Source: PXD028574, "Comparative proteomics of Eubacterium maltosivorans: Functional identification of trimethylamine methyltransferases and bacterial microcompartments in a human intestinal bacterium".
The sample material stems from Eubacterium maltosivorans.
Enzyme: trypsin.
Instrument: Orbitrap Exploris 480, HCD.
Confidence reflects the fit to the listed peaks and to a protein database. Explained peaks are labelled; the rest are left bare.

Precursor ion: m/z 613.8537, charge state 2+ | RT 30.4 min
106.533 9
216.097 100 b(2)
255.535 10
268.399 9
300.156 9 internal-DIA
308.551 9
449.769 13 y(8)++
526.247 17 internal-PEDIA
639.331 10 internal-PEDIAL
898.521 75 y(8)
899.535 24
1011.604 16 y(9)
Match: TNLPEDIALLK
Est. probability: 0.60